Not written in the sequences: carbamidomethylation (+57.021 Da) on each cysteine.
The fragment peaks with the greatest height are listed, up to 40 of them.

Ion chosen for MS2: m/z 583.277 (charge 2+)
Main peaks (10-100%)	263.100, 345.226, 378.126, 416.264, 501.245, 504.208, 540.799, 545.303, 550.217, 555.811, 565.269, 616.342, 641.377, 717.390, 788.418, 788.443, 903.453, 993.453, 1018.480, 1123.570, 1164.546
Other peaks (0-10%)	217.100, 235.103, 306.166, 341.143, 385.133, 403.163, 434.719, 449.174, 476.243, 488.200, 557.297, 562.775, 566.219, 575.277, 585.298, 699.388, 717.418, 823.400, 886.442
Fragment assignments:
- a2+, 235.103
- b2+, 263.100
- y3+, 345.226
- b3+, 378.126
- y4+, 416.264
- b4+, 449.174
- y5+, 545.303
- b5+, 550.217
- y6+, 616.342
- y7-H2O+, 699.388
- y7+, 717.390
- y8+, 788.418
- y9-NH3+, 886.442
- y9+, 903.453
- y10+, 1018.480
Ranking:
1) FDDATAEAIGR	0.99
PTMs: none; Chemical formula: C49H76N14O19; Theoretical neutral mass: 1164.5411 Da; Matched intensity: 65%; Cleavages seen: 8 of 10; Source protein: UbiB (ubiB, Q576Q1); Position in protein: 486-496; Order not shown by the fragments: I9-R11

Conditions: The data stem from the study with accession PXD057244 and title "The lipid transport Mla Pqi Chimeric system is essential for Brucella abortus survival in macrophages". Taxonomy: Brucella abortus. Recorded for this sample: material: cell lysate; extract: Strep-tag affinity pull-down of MpcA (MagStrep XT beads). The digesting enzyme was trypsin. The peptides were measured on timsTOF Pro.